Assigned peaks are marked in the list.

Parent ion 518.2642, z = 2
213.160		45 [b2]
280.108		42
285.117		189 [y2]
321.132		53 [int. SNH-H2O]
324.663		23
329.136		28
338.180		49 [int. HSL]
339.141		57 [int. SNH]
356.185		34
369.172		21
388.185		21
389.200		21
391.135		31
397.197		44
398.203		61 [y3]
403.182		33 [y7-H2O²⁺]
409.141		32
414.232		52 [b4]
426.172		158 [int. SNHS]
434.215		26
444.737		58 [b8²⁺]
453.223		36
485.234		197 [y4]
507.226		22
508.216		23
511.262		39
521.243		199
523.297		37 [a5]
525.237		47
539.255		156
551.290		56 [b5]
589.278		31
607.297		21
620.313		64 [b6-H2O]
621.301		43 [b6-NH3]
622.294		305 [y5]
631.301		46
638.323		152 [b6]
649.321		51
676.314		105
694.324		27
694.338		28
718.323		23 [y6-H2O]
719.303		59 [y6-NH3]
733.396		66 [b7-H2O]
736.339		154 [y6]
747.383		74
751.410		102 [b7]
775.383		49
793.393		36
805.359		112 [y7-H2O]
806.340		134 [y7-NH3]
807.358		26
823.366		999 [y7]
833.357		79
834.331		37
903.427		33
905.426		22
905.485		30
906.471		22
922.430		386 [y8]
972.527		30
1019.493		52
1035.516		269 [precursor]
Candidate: LVSNHSLHE
Estimated confidence: 0.99
PTMs: none
Chemical formula: C44H70N14O15
Monoisotopic mass: 1034.5145 Da
Precursor error: -0.6 ppm
Explained intensity: 70%
Bond coverage: 8 of 8

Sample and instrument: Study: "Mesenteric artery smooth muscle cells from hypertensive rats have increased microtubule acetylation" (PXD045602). The sample originates from Rattus norvegicus. Recorded for this sample: material: mesenteric artery; extract: anti-acetylated tubulin immunoprecipitation, trypsin and Glu-C digest. The enzyme used for digestion was trypsin. Mass spectrometer: timsTOF Pro. Multiply charged fragments may be listed at their singly charged m/z, since the data were charge-deconvoluted.